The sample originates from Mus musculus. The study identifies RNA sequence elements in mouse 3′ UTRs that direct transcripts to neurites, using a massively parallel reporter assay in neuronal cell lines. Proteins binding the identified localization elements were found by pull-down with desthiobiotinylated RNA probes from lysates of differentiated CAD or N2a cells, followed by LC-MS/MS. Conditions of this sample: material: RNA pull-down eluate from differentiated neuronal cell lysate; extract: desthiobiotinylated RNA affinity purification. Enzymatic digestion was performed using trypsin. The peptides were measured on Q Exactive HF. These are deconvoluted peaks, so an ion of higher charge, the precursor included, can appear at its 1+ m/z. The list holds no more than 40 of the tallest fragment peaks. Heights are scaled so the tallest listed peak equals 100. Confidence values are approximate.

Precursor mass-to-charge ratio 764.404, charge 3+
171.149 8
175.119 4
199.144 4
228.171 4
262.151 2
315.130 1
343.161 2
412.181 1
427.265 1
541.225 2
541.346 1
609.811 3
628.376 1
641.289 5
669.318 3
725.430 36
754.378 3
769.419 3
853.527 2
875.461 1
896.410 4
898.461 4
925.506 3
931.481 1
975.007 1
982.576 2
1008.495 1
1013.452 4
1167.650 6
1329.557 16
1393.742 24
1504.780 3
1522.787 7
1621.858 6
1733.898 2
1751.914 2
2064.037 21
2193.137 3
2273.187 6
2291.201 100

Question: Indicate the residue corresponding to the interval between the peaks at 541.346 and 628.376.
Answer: The spacing of 87.030 matches serine (S), whose residue mass is 87.032.

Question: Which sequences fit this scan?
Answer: VKDAQQVEPEGQEKPSPAVVR, 99%

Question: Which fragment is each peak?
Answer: 175.12 y1, 541.35 y5, 628.38 y6, 725.43 y7, 853.53 y8, 427.27 y8++, 982.58 y9, 1167.65 y11, 1393.74 y13, 1522.79 y14, 1621.86 y15, 875.46 y16++, 975.01 y18++, 2064.04 y19, 228.17 b2, 769.42 b7, 898.46 b8, 1504.78 y14-H2O, 2291.20 precursor, 171.15 internal-VV-CO, 199.14 internal-VV, 315.13 internal-DAQ, 412.18 internal-PEGQ, 541.23 internal-PEGQE, 669.32 internal-PEGQEK

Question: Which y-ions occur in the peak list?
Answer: y1, y5, y6, y7, y8, y9, y11, y13, y14, y15, y16, y18 and y19.

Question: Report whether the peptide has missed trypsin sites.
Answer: The enzyme failed to cut after K2, giving a count of 1.